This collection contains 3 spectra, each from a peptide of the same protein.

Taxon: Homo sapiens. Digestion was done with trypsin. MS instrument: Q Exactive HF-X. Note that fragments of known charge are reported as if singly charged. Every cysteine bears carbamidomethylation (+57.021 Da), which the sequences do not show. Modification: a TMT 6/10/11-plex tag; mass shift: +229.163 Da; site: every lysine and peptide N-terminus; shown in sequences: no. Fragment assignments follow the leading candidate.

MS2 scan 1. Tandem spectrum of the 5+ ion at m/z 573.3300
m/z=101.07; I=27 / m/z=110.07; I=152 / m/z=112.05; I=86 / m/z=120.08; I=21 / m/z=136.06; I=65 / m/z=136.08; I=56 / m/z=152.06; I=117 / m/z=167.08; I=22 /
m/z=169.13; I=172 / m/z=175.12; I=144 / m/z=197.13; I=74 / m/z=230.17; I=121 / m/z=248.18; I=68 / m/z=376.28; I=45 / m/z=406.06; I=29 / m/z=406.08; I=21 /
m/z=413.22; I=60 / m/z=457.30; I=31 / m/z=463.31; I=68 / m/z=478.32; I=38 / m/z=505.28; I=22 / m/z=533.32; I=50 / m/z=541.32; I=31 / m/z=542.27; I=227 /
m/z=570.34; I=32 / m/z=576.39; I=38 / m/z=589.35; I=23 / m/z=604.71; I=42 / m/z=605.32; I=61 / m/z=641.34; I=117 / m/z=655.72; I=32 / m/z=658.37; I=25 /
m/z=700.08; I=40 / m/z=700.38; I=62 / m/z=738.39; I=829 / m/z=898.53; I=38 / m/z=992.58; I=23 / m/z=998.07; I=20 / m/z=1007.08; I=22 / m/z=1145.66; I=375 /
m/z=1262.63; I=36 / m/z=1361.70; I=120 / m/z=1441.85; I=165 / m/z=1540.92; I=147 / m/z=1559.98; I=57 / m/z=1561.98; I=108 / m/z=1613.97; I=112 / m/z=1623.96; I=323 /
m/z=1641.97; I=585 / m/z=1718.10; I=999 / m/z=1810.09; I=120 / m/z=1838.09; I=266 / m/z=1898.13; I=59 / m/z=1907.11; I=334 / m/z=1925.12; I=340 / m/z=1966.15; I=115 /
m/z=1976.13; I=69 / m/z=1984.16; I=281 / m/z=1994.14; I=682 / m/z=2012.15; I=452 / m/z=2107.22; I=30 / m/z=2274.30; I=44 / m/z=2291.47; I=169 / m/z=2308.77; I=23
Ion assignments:
mz,ion
110.07,immonium H
169.13,internal-PV-CO
175.12,y1
197.13,internal-PV
230.17,tag ion
413.22,y3
457.30,b3
542.27,y4
641.34,y5
738.39,y6
898.53,b7
998.07,b16-NH3^2+
1441.85,b10
1540.92,b11
1613.97,a12
1623.96,b12-H2O
1641.97,b12
1810.09,a14
1838.09,b14
1907.11,b15-H2O
1925.12,b15
1984.16,a16
1994.14,b16-H2O
2012.15,b16
2107.22,b17-H2O
Proposed peptide: GVAGLRDGKEVTPVSSIPVETHR
Confidence: 99%
Other candidates: none in contention

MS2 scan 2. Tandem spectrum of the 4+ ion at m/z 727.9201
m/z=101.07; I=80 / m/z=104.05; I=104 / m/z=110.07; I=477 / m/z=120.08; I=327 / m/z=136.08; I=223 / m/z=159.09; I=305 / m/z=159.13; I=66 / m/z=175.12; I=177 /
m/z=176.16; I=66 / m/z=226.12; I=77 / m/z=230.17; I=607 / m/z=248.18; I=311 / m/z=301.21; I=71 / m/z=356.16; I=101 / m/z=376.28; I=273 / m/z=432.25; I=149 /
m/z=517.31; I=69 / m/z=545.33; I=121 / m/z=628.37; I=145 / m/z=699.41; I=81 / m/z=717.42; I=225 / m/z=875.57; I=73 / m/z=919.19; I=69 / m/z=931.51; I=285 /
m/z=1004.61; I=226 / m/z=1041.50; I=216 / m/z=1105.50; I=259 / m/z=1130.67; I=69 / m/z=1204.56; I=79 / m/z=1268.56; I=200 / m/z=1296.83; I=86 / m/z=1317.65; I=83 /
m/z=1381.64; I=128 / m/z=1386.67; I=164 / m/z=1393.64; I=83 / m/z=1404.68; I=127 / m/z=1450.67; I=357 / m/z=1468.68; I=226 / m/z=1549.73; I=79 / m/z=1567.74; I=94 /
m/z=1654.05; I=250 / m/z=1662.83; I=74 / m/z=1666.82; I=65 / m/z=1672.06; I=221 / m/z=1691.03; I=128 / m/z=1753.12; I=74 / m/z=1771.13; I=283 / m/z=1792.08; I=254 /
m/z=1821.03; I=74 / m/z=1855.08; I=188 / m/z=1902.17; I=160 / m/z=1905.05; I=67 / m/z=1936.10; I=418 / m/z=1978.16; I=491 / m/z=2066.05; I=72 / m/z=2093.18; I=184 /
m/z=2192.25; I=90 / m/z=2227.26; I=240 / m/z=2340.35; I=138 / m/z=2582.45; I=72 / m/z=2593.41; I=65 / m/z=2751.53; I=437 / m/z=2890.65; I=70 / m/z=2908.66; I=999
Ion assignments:
mz,ion
104.05,immonium M
120.08,immonium F
159.09,immonium W
175.12,y1
230.17,tag ion
301.21,b1
432.25,b2
545.33,b3
628.37,b4-H2O
699.41,b5-H2O
717.42,b5
875.57,y5
931.51,b7
1004.61,y6
1691.03,y10
1792.08,y11
1905.05,b13
1978.16,y12
2093.18,y13
2192.25,y14
2908.66,p
Proposed peptide: AMLTAVDWTLTKDEKVFPR
Confidence: 99%
Other candidates: none in contention

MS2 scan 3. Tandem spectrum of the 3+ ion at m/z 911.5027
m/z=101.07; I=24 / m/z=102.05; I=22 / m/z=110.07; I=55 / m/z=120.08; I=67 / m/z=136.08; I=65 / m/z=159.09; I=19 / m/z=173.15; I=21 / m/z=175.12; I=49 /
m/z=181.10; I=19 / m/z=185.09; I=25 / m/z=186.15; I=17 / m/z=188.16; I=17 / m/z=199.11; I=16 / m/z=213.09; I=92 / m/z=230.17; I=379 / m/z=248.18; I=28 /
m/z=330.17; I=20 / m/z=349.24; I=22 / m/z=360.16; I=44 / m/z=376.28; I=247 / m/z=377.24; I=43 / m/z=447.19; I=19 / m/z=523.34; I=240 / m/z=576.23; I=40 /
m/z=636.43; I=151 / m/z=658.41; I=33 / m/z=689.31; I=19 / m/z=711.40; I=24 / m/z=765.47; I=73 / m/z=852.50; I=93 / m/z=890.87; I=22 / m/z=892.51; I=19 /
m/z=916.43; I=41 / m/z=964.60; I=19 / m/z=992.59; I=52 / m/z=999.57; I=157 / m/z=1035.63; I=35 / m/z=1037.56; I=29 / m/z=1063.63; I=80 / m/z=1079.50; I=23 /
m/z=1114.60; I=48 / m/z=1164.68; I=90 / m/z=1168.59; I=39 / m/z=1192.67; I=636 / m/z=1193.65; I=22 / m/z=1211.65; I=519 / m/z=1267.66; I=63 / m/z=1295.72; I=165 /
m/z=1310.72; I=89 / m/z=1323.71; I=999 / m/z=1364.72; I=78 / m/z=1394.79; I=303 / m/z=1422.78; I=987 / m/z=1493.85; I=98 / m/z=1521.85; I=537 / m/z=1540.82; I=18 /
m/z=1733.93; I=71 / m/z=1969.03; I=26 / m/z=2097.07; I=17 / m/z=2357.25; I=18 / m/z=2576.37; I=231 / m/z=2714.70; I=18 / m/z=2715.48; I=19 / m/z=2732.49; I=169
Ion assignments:
mz,ion
102.05,immonium E
120.08,immonium F
185.09,internal-PD-CO
213.09,internal-PD
230.17,tag ion
330.17,internal-SEL
349.24,a1
360.16,internal-PDF
376.28,y1
377.24,b1
447.19,internal-PDFS
523.34,y2
576.23,internal-PDFSE
636.43,y3
689.31,internal-PDFSEL
765.47,y4
852.50,y5
964.60,a5
992.59,b5
999.57,y6
1035.63,a6
1063.63,b6
1114.60,y7
1164.68,a7
1192.67,b7
1193.65,y8-H2O
1211.65,y8
1295.72,a8
1310.72,y9
1323.71,b8
1394.79,a9
1422.78,b9
1493.85,a10
1521.85,b10
1540.82,y11
1733.93,b12
2097.07,b15
2732.49,p
Proposed peptide: FGSNKAEMVVPDFSELFK
Confidence: 99%
Other candidates: none in contention

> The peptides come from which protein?
Endoplasmic reticulum transmembrane helix translocase (ATP13A1, Q9HD20).

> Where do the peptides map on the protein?
FGSNKAEMVVPDFSELFK (222-239), GVAGLRDGKEVTPVSSIPVETHR (547-569), AMLTAVDWTLTKDEKVFPR (593-611).

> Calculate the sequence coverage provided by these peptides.
The coverage comes to 60 of 1204 residues, or 5%.